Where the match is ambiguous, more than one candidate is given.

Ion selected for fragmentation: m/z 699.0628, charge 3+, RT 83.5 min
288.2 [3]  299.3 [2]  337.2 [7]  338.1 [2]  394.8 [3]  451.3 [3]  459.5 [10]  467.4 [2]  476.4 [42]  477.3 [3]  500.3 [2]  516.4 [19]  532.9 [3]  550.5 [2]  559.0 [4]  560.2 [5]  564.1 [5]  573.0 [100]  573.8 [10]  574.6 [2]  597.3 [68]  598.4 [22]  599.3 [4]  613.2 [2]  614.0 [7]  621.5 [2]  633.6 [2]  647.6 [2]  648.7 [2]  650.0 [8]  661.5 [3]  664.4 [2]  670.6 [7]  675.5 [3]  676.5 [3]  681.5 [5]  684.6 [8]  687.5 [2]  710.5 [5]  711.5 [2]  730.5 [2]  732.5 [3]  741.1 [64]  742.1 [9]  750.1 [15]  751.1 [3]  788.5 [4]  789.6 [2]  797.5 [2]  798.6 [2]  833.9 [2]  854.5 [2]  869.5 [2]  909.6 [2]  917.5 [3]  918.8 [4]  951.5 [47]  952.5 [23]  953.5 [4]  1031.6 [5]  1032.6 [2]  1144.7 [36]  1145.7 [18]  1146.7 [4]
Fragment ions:
y2 +LR: 288.2
y5 +PPD: 597.3
y6 +L: 710.5
y7 +S: 797.5
y8 +G: 854.5
y9 +P: 951.5
y9^2+: 476.4
y10^2+ +L: 532.9
b3 +[TMTpro]-IQE: 675.5
b4 +L: 788.5
b5 +E: 917.5
b5^2+: 459.5
b6 +N: 1031.6
b6^2+: 516.4
b7 +L: 1144.7
b7^2+: 573.0
b8^2+ +P: 621.5
b9^2+ +G: 650.0
b11^2+ +SL: 750.1
b10-18^2+: 684.6
b11-18^2+: 741.1
y5 isotope: 598.4
y6 isotope: 711.5
y9 isotope: 952.5
b6 isotope: 1032.6
b7 isotope: 1145.7
Rank 1: [TMTpro]-IQELENLPGSLPPDLR
Posterior probability: 0.99
Modified residues: a TMTpro tag on the N-terminus
Precursor mass error: +1.0 ppm
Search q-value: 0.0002
Species: Homo sapiens
Order not shown by the fragments: I1-E3, P12-D14, L15-R16

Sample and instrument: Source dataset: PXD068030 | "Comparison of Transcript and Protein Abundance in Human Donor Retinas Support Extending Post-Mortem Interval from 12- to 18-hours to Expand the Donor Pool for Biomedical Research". Species of origin: Homo sapiens. Conditions of this sample: material: retina (macular punch inferior to fovea); mixed in multiplex: post-mortem interval 12 h and 18 h, 7 donors; fraction: high pH fraction 24% acetonitrile. The digest was prepared with trypsin. The measurements used Orbitrap Eclipse as the mass spectrometer and CID for fragmentation. The fragment scans are low resolution (about ±0.5 m/z).